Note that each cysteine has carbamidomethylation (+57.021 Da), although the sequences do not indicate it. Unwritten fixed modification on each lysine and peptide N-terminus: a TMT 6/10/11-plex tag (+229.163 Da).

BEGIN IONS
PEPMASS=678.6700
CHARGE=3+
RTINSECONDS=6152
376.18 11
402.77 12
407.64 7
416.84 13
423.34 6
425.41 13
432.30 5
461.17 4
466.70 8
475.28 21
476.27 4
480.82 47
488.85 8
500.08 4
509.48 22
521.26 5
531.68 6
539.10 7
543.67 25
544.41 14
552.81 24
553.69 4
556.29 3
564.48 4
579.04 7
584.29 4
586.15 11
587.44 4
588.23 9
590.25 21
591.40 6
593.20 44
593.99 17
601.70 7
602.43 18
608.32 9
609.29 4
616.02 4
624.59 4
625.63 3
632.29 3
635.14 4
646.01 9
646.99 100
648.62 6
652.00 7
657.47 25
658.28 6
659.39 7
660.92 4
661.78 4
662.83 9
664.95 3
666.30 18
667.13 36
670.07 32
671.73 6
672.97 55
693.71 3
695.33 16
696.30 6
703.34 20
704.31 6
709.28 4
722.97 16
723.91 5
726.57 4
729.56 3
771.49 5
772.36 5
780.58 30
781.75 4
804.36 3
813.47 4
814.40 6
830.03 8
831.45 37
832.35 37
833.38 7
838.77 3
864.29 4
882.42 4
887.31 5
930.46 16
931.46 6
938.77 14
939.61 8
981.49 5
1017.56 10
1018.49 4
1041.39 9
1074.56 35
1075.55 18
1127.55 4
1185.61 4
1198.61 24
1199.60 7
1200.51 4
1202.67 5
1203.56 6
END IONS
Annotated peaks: 376.18 (y3); 416.84 (b5(2+)); 461.17 (b2); 475.28 (y4); 476.27 (y4 iso1); 480.82 (b6(2+)); 509.48 (y9(2+) or b7(2+)); 552.81 (b8(2+)); 590.25 (y5); 591.40 (y5 iso1); 602.43 (b9(2+)); 608.32 (b3); 609.29 (b3 iso1); 657.47 (b10-H2O(2+)); 666.30 (b10(2+)); 670.07 (y12(2+)); 672.97 (precursor-H2O(3+)); 695.33 (b4); 696.30 (b4 iso1); 703.34 (y6); 704.31 (y6 iso1); 722.97 (b11(2+)); 780.58 (b12(2+)); 831.45 (y7); 832.35 (b5); 833.38 (b5 iso1); 930.46 (y8 or b15(2+)); 1017.56 (y9); 1018.49 (y9 iso1); 1074.56 (y10); 1075.55 (y10 iso1); 1202.67 (y11); 1203.56 (b9)
Assignment: CAFSHQGSVQLDVNSR
Probability: 99%
Mods: only the fixed ones; Elemental formula: C82[13C]4H137N26[15N]O28S; Theoretical neutral mass: 2032.9952 Da; Intensity explained: 50%; Cleavages seen: 12 of 15; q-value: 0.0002; Measured neutral mass: 2032.988 Da

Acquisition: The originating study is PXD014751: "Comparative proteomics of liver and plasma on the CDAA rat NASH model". Species sampled: Rattus norvegicus. Recorded for this sample: strain: Han Wistar (RjHan:WI); time: 12 weeks on diet; diet: CDAA and CSAA animals mixed in one TMT plex. The digesting enzyme was trypsin. Precursors were fragmented using CID; instrument: Orbitrap Fusion Lumos. Expect fragment mass errors of up to 0.5 m/z.